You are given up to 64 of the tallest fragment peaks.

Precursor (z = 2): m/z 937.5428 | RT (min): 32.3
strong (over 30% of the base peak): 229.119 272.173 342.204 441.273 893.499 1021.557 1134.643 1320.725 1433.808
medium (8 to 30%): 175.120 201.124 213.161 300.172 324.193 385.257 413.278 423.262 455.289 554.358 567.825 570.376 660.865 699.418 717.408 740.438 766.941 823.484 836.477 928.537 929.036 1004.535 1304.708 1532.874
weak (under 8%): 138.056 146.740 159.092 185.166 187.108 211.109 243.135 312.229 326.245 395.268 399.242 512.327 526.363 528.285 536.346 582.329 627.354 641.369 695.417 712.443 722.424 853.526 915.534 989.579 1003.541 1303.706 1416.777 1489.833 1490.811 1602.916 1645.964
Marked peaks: 159.092 Imm-W; 175.120 y_1; 185.166 int. VL-CO; 201.124 a_2; 211.109 b_2-H2O; 213.161 int. VL; 229.119 b_2; 272.173 y_2; 300.172 int. LW; 312.229 int. VLV; 324.193 b_3-H2O; 326.245 int. LVL; 342.204 b_3; 385.257 y_3; 399.242 int. VLW; 413.278 a_4; 423.262 b_4-H2O; 441.273 b_4; 512.327 int. LVLW; 526.363 a_5; 536.346 b_5-H2O; 554.358 b_5; 567.825 y_9++; 570.376 y_4; 660.865 y_10++; 699.418 y_5; 712.443 a_6; 717.408 y_11++; 722.424 b_6-H2O; 740.438 b_6; 766.941 y_12++; 823.484 y_13++; 836.477 y_6; 853.526 b_7; 893.499 y_7; 928.537 precursor-H2O++; 929.036 precursor-NH3++; 1003.541 y_8-H2O; 1004.535 y_8-NH3; 1021.557 y_8; 1134.643 y_9; 1303.706 y_10-NH3; 1304.708 b_11; 1320.725 y_10; 1416.777 y_11-NH3; 1433.808 y_11; 1489.833 b_12; 1532.874 y_12; 1602.916 b_13; 1645.964 y_13
First choice: EVLVLWLQGHEK(+57.02)LPR (prob. 90%)
Mods: carbamidomethylation on K12 | Formula: C87H140N24O22 | Monoisotopic mass: 1873.0574 Da | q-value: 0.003 | Measured neutral mass: 1873.071 Da | Order taken from the database: E1-V2

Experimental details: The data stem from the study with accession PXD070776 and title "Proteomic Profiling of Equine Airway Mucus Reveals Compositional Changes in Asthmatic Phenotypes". Origin (species): Equus caballus. The sample: material: airway mucus from bronchoalveolar lavage fluid; extract: Alcian Blue precipitated mucus pellet, FASP tryptic digest. Protease for the digest: trypsin. Note that the data were acquired on Q Exactive HF with HCD fragmentation.